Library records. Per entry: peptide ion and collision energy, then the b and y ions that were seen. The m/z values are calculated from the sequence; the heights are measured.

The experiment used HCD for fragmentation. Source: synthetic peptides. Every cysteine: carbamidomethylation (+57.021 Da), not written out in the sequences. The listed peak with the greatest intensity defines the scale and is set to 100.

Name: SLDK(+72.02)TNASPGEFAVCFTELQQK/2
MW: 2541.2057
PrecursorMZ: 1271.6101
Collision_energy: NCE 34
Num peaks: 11
147.11 43 y1
201.12 49 b2
275.17 35 y2
316.15 100 b3
516.27 46 b4
516.31 63 y4
617.31 34 b5
645.36 54 y5
746.40 58 y6
802.39 67 b7
893.47 84 y7

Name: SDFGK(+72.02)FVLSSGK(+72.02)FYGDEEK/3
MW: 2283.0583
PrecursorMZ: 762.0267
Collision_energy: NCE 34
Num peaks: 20
147.11 23 y1
203.07 12 b2
276.16 24 y2
350.13 8 b3
407.16 6 b4
520.22 11 y4
544.25 6 y8++
577.25 74 y5
607.27 31 b5
740.31 100 y6
754.34 26 b6
853.41 22 b7
854.42 7 b14++
887.38 96 y7
966.49 9 b8
1087.49 18 y8
1144.52 30 y9
1231.55 17 y10
1318.58 30 y11
1431.66 9 y12

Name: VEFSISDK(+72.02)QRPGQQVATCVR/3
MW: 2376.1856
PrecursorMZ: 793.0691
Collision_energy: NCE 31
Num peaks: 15
175.12 14 y1
229.12 100 b2
274.19 2 y2
376.19 16 b3
434.22 5 y3
463.22 11 b4
509.76 1 y9++
535.27 1 y4
663.33 1 b6
833.43 1 y7
857.94 1 y14++
1018.51 1 y9
1115.56 3 y10
1262.64 3 b10
1544.77 1 b13

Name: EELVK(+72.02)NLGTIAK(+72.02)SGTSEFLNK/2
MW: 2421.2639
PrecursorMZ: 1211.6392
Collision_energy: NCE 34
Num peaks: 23
147.11 11 y1
259.09 100 b2
261.16 50 y2
372.18 76 b3
374.24 29 y3
471.24 23 b4
521.31 44 y4
650.35 15 y5
671.36 20 b5
737.38 23 y6
785.40 8 b6
838.43 17 y7
895.45 47 y8
898.49 26 b7
982.48 71 y9
1182.60 39 y10
1253.64 76 y11
1366.72 24 y12
1467.77 22 y13
1524.79 61 y14
1637.87 16 y15
1751.92 18 y16
1952.03 9 y17

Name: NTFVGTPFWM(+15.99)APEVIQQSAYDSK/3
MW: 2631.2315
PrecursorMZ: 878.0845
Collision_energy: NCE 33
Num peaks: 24
147.11 30 y1
216.10 55 b2
234.14 42 y2
349.17 27 y3
363.17 46 b3
462.23 16 b4
512.24 31 y4
519.26 4 b5
583.27 18 y5
620.30 9 b6
670.30 49 y6
682.84 19 y12++
718.36 4 y13++
798.36 26 y7
864.43 12 b8
926.42 44 y8
1006.97 5 y17++
1039.51 44 y9
1050.50 15 b9
1138.57 25 y10
1267.62 13 y11
1364.67 100 y12
1435.71 29 y13
1582.74 9 y14

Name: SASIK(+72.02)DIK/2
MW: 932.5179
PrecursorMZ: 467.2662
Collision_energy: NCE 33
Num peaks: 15
147.11 21 y1
159.08 55 b2
246.11 11 b3
260.20 46 y2
288.17 1 y4++
344.72 3 y5++
359.19 1 b4
375.22 21 y3
388.23 2 y6++
423.75 1 y7++
575.34 78 y4
674.34 1 b6
688.42 25 y5
775.46 100 y6
846.49 8 y7

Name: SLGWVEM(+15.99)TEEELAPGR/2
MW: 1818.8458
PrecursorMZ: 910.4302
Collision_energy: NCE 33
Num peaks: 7
175.12 100 y1
201.12 38 b2
258.14 43 b3
329.19 58 y3
400.23 19 y4
920.42 49 b8
1277.57 26 y11

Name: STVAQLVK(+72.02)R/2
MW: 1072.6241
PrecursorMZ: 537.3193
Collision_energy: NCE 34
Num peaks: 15
175.12 19 y1
189.09 19 b2
288.16 12 b3
358.23 1 y5++
359.19 7 b4
375.24 16 y2
393.75 1 y6++
474.30 29 y3
487.25 1 b5
587.39 42 y4
600.34 1 b6
715.45 53 y5
786.48 100 y6
885.55 32 y7
986.60 1 y8

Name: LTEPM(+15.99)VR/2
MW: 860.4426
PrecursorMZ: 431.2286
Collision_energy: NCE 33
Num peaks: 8
175.12 42 y1
215.14 32 b2
259.64 21 y4++
274.19 11 y2
421.22 5 y3
518.28 100 y4
647.32 43 y5
748.37 46 y6

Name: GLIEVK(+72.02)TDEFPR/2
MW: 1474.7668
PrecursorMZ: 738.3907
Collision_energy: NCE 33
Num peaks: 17
171.11 18 b2
175.12 14 y1
272.17 24 y2
284.20 25 b3
413.24 14 b4
419.24 19 y3
482.74 4 y7++
512.31 3 b5
532.27 2 y8++
548.28 36 y4
663.31 23 y5
712.42 1 b6
764.36 72 y6
964.47 100 y7
1063.54 73 y8
1192.58 80 y9
1305.67 12 y10